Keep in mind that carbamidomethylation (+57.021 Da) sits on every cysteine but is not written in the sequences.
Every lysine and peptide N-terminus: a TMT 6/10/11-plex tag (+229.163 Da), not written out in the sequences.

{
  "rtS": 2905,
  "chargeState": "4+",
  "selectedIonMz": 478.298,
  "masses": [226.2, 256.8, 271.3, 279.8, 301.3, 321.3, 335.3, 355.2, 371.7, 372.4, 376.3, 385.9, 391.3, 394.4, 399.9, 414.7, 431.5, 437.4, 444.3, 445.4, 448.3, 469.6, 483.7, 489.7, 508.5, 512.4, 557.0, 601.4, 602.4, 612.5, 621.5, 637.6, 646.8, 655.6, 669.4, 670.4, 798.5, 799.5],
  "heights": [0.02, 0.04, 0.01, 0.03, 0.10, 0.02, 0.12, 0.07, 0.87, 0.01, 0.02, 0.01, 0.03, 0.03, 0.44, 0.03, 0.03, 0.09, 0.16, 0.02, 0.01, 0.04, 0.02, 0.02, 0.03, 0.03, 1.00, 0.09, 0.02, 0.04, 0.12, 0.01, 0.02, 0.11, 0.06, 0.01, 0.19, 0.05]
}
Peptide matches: {"TLPQEPGKPQK": "99%"}
Modifications: only the fixed ones; Chemical formula: C78[13C]12H151N18[15N]3O23; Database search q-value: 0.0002; Taxon: Homo sapiens
Annotation: 601.4 y3 | 301.3 y3(2+) | 508.5 y5(2+) | 557.0 y6(2+) | 371.7 y6(3+) | 621.5 y7(2+) | 414.7 y7(3+) | 444.3 b2 | 669.4 b4 | 335.3 b4(2+) | 798.5 b5 | 399.9 b5(2+) | 655.6 b8(2+) | 612.5 y7-H2O(2+) | 445.4 b2+i | 602.4 y3+i | 670.4 b4+i | 799.5 b5+i

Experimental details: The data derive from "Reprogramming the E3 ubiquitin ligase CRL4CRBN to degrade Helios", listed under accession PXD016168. Derived from Homo sapiens. Recorded for this sample: run type: fraction series; strain: Jurkat; material: cells; health: T-cell acute lymphoblastic leukemia cell line; time: 4 hours; tmt channels: vehicle (DMSO) x3, ALV1 1 µM, ALV2 1 µM; fraction: 23. Enzyme: trypsin. These are CID spectra acquired on Orbitrap Fusion Lumos. Low-resolution MS/MS; allow 0.5 m/z on fragment masses.